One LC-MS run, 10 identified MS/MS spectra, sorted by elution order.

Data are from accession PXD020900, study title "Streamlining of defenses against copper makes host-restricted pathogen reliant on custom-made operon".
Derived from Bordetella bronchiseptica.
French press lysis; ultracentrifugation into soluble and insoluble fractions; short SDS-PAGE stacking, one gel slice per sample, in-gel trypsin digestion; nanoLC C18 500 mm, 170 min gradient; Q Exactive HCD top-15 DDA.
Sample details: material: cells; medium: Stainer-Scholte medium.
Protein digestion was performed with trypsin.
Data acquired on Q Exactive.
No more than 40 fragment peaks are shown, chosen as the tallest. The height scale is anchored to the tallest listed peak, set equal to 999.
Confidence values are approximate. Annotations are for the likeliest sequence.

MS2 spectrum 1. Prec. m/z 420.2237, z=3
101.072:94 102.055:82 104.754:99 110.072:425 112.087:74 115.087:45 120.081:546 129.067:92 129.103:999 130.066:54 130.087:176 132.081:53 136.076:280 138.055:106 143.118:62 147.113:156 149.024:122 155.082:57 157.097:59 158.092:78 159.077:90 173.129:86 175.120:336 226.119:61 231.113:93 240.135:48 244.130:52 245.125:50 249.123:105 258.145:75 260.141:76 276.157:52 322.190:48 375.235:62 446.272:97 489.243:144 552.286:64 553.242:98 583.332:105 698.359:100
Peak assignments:
m/z 102.055: E immonium
m/z 110.072: H immonium
m/z 112.087: R-NH3 immonium
m/z 120.081: F immonium
m/z 129.103: a2
m/z 157.097: b2
m/z 158.092: y1-NH3
m/z 175.120: y1
m/z 240.135: internal-EK-H2O
m/z 244.130: internal-KD
m/z 245.125: y2-NH3
m/z 258.145: internal-EK
m/z 322.190: internal-HAL
m/z 375.235: y3
m/z 446.272: y4
m/z 583.332: y5
m/z 698.359: y6
Candidate: GVFEKDHALSR - almost certain, 99%
Precursor error: +2.1 ppm
Bond coverage: 6 of 10
Precursor neutral mass: 1257.649 Da
Residues the ladder does not order: G1-V2, F3-K5, L9-S10

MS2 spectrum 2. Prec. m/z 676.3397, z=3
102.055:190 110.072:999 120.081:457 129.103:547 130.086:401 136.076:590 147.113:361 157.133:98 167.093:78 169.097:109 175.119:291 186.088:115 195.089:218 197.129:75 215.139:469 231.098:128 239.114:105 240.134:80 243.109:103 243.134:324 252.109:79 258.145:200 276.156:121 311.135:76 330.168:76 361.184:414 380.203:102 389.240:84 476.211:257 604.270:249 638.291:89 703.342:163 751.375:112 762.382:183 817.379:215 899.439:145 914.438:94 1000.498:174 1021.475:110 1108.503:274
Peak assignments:
m/z 102.055: E immonium
m/z 110.072: H immonium
m/z 129.103: y1-H2O
m/z 130.086: y1-NH3
m/z 136.076: Y immonium
m/z 147.113: y1
m/z 167.093: internal-GH-CO
m/z 195.089: internal-GH
m/z 197.129: internal-IT-H2O
m/z 215.139: internal-IT
m/z 231.098: internal-TE
m/z 239.114: internal-HT
m/z 243.109: internal-NQ
m/z 243.134: internal-EI
m/z 252.109: internal-HN
m/z 258.145: y2-H2O
m/z 276.156: y2
m/z 311.135: b6-NH3²⁺
m/z 389.240: y3
m/z 638.291: b6
m/z 751.375: b7
m/z 762.382: y6
m/z 899.439: y7
m/z 914.438: b8
m/z 1000.498: y8
Candidate: VNGHTEIYITHNQMLEK - almost certain, 99%
Precursor error: +1.5 ppm
Bond coverage: 9 of 16
Precursor neutral mass: 2025.997 Da
Residues the ladder does not order: V1-E6, N12-M14

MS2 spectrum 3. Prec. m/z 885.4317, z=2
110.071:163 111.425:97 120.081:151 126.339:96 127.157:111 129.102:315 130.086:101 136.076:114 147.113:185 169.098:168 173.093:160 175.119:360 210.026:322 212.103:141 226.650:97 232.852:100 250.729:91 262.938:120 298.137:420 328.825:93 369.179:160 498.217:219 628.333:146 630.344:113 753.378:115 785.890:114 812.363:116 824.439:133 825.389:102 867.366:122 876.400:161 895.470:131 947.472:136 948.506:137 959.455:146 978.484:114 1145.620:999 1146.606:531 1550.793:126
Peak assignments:
m/z 110.071: H immonium
m/z 173.093: a2
m/z 175.119: y1
m/z 298.137: b3
m/z 369.179: b4
m/z 498.217: b5
m/z 895.470: y8-CH4SO
m/z 959.455: y8
Candidate: EAPAEAEIASHQLM(ox)TR - highly likely, 90%
Precursor error: +4.2 ppm
Bond coverage: 5 of 15
Precursor neutral mass: 1768.849 Da
Residues the ladder does not order: E1-P3, A6-I8, A9-T15

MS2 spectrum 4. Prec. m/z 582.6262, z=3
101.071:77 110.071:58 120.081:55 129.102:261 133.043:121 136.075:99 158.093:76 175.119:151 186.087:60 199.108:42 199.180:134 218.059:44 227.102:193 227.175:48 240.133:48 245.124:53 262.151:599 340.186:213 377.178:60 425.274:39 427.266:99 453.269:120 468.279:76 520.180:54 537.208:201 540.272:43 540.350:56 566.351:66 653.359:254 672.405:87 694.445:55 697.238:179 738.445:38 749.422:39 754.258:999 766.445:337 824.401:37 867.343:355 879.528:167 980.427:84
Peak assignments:
m/z 101.071: Q immonium
m/z 133.043: C(cam) immonium
m/z 158.093: a2
m/z 175.119: y1
m/z 186.087: b2
m/z 199.108: internal-PE-CO
m/z 199.180: internal-IL-CO
m/z 218.059: internal-GC(cam)
m/z 227.102: internal-PE
m/z 227.175: internal-IL
m/z 245.124: y2-NH3
m/z 262.151: y2
m/z 340.186: internal-PEI
m/z 377.178: y3
m/z 453.269: internal-PEIL
m/z 468.279: internal-KPEI
m/z 520.180: y4-NH3
m/z 537.208: y4
m/z 540.272: b5
m/z 566.351: internal-PEILL
m/z 653.359: b6
m/z 697.238: y5
m/z 738.445: a7
m/z 749.422: b7-NH3
m/z 754.258: y6
m/z 766.445: b7
m/z 867.343: y7
m/z 879.528: b8
m/z 980.427: y8
Candidate: GQKPEILLIGC(cam)C(cam)DSR - almost certain, 99%
Precursor error: -1.9 ppm
Bond coverage: 11 of 14
Precursor neutral mass: 1744.857 Da
Residues the ladder does not order: G1-Q2, K3-E5

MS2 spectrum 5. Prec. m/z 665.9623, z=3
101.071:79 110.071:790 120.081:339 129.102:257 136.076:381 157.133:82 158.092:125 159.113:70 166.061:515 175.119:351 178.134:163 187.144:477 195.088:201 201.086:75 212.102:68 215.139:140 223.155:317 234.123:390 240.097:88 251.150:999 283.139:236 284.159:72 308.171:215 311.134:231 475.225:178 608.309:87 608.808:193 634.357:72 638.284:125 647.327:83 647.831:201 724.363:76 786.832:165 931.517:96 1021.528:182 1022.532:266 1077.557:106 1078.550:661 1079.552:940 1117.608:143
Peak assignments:
m/z 101.071: Q immonium
m/z 120.081: F immonium
m/z 136.076: Y immonium
m/z 158.092: y1-NH3
m/z 175.119: y1
m/z 212.102: a3
m/z 240.097: b3
m/z 283.139: a4
m/z 311.134: b4
m/z 475.225: y5
m/z 638.284: y6
m/z 786.832: y14²⁺
Candidate: (pyro)-QGAALNEGDRDTFYGGGER - highly likely, 90%
Precursor error: -3.4 ppm
Bond coverage: 6 of 18
Precursor neutral mass: 1994.865 Da
Residues the ladder does not order: Q1-A3, N6-F13, G15-E18

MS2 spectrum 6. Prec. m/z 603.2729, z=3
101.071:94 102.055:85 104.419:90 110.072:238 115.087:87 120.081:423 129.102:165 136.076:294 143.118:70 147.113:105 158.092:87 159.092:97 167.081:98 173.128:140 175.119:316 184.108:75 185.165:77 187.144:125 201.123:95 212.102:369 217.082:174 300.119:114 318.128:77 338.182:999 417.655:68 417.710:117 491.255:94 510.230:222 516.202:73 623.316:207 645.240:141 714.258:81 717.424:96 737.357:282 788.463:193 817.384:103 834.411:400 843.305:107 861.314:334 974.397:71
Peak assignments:
m/z 102.055: E immonium
m/z 110.072: H immonium
m/z 120.081: F immonium
m/z 136.076: Y immonium
m/z 158.092: y1-NH3
m/z 175.119: y1
m/z 184.108: internal-PN-CO
m/z 212.102: internal-PN
m/z 217.082: internal-ES
m/z 338.182: y2
m/z 417.710: y7²⁺
m/z 510.230: y4
m/z 516.202: b4
m/z 623.316: y5
m/z 645.240: b5
m/z 714.258: b6-H2O
m/z 737.357: y6
m/z 817.384: y7-NH3
m/z 834.411: y7
m/z 843.305: b7-H2O
m/z 861.314: b7
m/z 974.397: b8
Candidate: FAC(cam)HESEIPNLGDYR - almost certain, 99%
Precursor error: -1.5 ppm
Bond coverage: 9 of 14
Precursor neutral mass: 1806.797 Da
Residues the ladder does not order: F1-H4, S6-E7, G12-D13

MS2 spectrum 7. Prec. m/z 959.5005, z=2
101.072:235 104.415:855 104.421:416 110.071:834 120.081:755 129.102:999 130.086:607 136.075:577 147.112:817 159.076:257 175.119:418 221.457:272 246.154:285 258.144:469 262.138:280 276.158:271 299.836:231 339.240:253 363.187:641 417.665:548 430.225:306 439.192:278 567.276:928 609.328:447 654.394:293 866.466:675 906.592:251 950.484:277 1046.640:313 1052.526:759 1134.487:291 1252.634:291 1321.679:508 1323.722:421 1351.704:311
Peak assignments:
m/z 120.081: F immonium
m/z 129.102: y1-H2O
m/z 130.086: y1-NH3
m/z 147.112: y1
m/z 258.144: y2-H2O
m/z 276.158: y2
m/z 363.187: y3
m/z 567.276: y5
m/z 654.394: b6
m/z 866.466: b8
m/z 950.484: prec-H2O²⁺
m/z 1052.526: b10
m/z 1252.634: b12
m/z 1323.722: a13
m/z 1351.704: b13
Candidate: RPVTVTPDGEVTVGFSEK - highly likely, 90%
Precursor error: +1.1 ppm
Bond coverage: 8 of 17
Precursor neutral mass: 1916.986 Da
Residues the ladder does not order: R1-T6, P7-D8, G9-E10, V11-T12, G14-F15

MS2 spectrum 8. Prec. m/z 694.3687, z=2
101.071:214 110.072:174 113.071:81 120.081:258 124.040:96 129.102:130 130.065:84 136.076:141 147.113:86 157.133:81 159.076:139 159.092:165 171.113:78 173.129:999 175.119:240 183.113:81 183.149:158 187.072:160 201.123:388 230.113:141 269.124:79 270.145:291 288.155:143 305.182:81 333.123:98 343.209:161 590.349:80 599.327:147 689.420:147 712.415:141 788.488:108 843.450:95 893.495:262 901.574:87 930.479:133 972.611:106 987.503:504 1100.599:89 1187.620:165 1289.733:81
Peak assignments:
m/z 101.071: Q immonium
m/z 171.113: internal-IG
m/z 173.129: a2
m/z 175.119: y1
m/z 183.113: b2-H2O
m/z 201.123: b2
m/z 270.145: b3-H2O
m/z 288.155: b3
m/z 343.209: y3
m/z 599.327: y5
m/z 712.415: y6
m/z 843.450: y7
m/z 930.479: y8
m/z 987.503: y9
m/z 1187.620: y11
Candidate: SISIGSMIQQPAR - almost certain, 99%
Precursor error: -4.4 ppm
Bond coverage: 9 of 12
Precursor neutral mass: 1386.723 Da
Residues the ladder does not order: S1-I2, P11-A12

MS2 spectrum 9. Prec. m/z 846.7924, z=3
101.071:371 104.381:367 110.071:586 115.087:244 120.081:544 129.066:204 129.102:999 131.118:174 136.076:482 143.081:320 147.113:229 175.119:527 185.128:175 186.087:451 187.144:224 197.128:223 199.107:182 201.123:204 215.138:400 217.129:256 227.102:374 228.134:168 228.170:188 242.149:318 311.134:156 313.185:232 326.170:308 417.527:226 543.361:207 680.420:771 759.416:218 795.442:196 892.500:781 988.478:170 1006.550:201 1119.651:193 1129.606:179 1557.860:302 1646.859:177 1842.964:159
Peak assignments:
m/z 101.071: Q immonium
m/z 110.071: H immonium
m/z 115.087: a2
m/z 143.081: b2
m/z 175.119: y1
m/z 311.134: b4-NH3
m/z 326.170: internal-PEV
m/z 543.361: y5
m/z 680.420: y6
m/z 795.442: y7
m/z 892.500: y8
m/z 1006.550: y9
m/z 1557.860: y14
Candidate: AAGQEAPEVKPVLEINPDHALIAR - highly likely, 90%
Precursor error: -1.9 ppm
Bond coverage: 8 of 23
Precursor neutral mass: 2537.355 Da
Residues the ladder does not order: G3-K10, P11-I15, A20-A23

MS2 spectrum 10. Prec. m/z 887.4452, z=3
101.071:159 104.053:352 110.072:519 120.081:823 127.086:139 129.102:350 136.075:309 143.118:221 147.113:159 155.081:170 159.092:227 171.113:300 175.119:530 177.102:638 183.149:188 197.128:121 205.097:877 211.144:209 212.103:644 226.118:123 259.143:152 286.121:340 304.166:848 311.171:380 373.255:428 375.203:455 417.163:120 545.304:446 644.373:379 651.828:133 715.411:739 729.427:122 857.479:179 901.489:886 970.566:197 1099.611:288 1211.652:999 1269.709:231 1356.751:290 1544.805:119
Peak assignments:
m/z 120.081: F immonium
m/z 143.118: internal-VA-CO
m/z 159.092: W immonium
m/z 171.113: internal-VA
m/z 175.119: y1
m/z 177.102: a2
m/z 183.149: internal-LP-CO
m/z 205.097: b2
m/z 211.144: internal-LP
m/z 212.103: internal-PN
m/z 304.166: b3
m/z 311.171: internal-PNV
m/z 373.255: y3
m/z 375.203: b4
m/z 545.304: y5
m/z 644.373: y6
m/z 715.411: y7
m/z 901.489: y8
m/z 1211.652: y11
Candidate: GFVAVDEDC(cam)KTNLPNVWAVGDVVR - highly likely, 90%
Precursor error: +2.8 ppm
Bond coverage: 10 of 23
Precursor neutral mass: 2659.314 Da
Residues the ladder does not order: G1-F2, V5-L13, P14-V16, G20-D21